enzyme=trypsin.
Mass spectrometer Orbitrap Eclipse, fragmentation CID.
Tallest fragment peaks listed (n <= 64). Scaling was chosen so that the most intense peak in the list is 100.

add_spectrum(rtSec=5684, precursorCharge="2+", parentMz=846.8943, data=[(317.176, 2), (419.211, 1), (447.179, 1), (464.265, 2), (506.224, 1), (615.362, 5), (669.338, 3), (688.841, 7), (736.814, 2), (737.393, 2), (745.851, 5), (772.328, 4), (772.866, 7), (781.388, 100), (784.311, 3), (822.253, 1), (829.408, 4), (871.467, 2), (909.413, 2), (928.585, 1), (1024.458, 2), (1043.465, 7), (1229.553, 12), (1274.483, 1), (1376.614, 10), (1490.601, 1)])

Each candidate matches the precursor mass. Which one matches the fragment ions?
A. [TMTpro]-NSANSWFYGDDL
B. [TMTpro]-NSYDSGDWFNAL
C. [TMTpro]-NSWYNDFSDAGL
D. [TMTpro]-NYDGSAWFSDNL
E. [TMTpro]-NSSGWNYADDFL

Best fit: B

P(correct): 99%
Fragment matches:
- 317.176: y3 +NAL
- 464.265: y4 +F
- 909.413: y8
- 1024.458: y9 +D
- 1274.483: y11 +SY
- 669.338: b3 +[TMTpro]-NSY
- 1043.465: b7
- 1229.553: b8 +W
- 1376.614: b9 +F
- 1490.601: b10 +N